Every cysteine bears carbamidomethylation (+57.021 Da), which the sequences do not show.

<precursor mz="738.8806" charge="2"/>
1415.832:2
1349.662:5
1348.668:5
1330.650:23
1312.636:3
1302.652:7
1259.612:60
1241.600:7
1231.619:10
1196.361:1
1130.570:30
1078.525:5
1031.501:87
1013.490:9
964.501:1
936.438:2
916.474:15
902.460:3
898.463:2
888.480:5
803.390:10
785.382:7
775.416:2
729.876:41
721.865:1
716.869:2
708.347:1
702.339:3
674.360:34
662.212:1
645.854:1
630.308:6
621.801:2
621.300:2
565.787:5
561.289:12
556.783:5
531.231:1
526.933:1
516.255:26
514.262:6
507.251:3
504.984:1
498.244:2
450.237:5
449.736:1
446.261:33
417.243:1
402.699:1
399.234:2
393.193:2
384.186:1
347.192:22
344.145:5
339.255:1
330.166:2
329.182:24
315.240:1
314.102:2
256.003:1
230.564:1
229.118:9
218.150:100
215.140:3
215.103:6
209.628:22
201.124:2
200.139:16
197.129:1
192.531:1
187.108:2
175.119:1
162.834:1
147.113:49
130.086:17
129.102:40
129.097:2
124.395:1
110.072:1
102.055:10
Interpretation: ELRDSTTIDVEAK
Conf.: almost certain, 99%
Modified residues: none | Error: -0.1 ppm | Protein match: Sec-independent protein translocase protein TatA (tatA, Q0K698) | Protein's organism: Cupriavidus necator
Fragment ions:
147.113 → y1
218.150 → y2
347.192 → y3
446.261 → y4
561.289 → y5
775.416 → y7
1078.525 → y10
399.234 → b3
514.262 → b4
702.339 → b6
803.390 → b7
916.474 → b8
1031.501 → b9
516.255 → b9 2+
1130.570 → b10
565.787 → b10 2+
1259.612 → b11
630.308 → b11 2+
1330.650 → b12
129.102 → y1-H2O
130.086 → y1-NH3
200.139 → y2-H2O
201.124 → y2-NH3
329.182 → y3-H2O
330.166 → y3-NH3
785.382 → b7-H2O
393.193 → b7-H2O 2+
898.463 → b8-H2O
449.736 → b8-H2O 2+
1013.490 → b9-H2O
507.251 → b9-H2O 2+
556.783 → b10-H2O 2+
1241.600 → b11-H2O
621.300 → b11-H2O 2+
621.801 → b11-NH3 2+
1312.636 → b12-H2O
102.055 → a1
215.140 → a2
888.480 → a8
1231.619 → a11
1302.652 → a12
729.876 → precursor-H2O 2+
187.108 → int(DV-CO)
215.103 → int(DV)
229.118 → int(ID)
344.145 → int(DVE)

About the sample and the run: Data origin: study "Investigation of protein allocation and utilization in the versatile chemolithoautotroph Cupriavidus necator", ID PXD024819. Source species: Cupriavidus necator H16. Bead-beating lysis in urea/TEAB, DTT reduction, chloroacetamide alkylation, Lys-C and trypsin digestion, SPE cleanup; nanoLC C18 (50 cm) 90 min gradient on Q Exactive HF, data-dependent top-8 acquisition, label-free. Experimental condition: strain: H16 (DSM 428); genome: GCA_000009285.2; material: whole cells; setting: chemostat steady state; medium: minimal medium, ammonium limitation (fructose carbon source); dilution rate: 0.25 per hour. Enzymatic digestion was performed using trypsin. Setup: Q Exactive HF, HCD.